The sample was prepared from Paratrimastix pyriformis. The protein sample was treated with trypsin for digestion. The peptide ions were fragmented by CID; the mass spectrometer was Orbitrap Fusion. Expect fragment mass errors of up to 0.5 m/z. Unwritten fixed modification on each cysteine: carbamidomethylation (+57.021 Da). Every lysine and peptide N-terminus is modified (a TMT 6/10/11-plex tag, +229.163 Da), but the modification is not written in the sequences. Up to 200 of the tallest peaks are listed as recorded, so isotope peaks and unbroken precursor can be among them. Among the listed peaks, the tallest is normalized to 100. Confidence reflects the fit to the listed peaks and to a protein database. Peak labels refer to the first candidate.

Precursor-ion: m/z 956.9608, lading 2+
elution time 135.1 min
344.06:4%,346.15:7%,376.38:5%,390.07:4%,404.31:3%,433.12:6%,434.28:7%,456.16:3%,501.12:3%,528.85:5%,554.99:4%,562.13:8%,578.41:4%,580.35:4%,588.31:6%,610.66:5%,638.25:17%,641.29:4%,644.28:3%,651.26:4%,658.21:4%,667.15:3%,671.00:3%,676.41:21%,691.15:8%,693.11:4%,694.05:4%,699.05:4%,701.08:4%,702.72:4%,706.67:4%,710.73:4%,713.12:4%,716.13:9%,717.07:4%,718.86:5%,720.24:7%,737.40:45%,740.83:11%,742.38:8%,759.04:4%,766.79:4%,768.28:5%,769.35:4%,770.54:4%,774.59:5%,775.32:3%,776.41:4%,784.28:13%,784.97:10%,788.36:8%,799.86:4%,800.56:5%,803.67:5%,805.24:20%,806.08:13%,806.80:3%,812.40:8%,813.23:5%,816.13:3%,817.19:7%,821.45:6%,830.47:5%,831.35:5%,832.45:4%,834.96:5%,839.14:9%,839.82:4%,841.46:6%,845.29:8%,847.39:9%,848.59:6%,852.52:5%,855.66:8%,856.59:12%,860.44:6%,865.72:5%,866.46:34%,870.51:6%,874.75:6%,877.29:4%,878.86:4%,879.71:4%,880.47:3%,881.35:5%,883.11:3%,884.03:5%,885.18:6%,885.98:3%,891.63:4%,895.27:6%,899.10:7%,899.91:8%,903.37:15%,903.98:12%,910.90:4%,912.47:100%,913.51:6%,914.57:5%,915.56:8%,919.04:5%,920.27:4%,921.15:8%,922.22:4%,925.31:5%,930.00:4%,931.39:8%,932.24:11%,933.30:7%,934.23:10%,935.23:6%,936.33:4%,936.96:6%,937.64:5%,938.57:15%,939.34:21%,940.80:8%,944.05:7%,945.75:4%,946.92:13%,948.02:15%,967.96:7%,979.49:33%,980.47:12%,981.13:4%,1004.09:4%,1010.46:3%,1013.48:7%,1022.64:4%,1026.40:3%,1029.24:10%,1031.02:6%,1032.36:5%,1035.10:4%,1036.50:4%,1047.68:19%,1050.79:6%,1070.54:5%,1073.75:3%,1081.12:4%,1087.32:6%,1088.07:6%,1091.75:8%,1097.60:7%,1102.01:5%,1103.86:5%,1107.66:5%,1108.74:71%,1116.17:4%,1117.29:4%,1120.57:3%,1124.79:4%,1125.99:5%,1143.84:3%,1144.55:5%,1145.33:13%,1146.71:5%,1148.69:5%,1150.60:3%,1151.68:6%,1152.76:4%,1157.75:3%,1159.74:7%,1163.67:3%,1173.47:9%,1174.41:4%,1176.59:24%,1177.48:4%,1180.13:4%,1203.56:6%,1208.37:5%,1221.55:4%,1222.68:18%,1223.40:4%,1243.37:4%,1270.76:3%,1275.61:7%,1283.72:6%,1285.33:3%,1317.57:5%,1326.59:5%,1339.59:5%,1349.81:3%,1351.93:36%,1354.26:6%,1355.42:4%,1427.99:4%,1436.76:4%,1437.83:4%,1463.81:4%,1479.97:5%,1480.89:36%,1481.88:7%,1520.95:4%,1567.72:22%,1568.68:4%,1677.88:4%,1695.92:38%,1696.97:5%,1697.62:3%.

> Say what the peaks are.
y3 at 346.15; b2 at 434.28; y5 at 562.13; b4 at 638.25; y6 at 691.15; b5 at 737.40; y7 at 805.24; y7 iso1 at 806.08; b6 at 866.46; y8 at 934.23; y8 iso1 at 935.23; parent-18^2 at 948.02; b7 at 979.49; b7 iso1 at 980.47; y9 at 1047.68; b8 at 1108.74; y10 at 1176.59; y10 iso1 at 1177.48; b9 at 1222.68; y11 at 1275.61; b10 at 1351.93; b11 at 1480.89; b11 iso1 at 1481.88; b12 at 1567.72; b12 iso1 at 1568.68; b13-18 at 1677.88; b13 at 1695.92; b13 iso1 at 1696.97

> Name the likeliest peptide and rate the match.
GFGFVELENEESQQA
Match probability: 99%

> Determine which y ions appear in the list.
y3, y5, y6, y7, y8, y9, y10 and y11.

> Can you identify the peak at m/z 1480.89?
m/z 1480.89 represents b11, namely the first 11 residues (GFGFVELENEE), charge 1+.

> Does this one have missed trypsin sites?
It has none.

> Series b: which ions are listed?
b2, b4, b5, b6, b7, b8, b9, b10, b11, b12 and b13.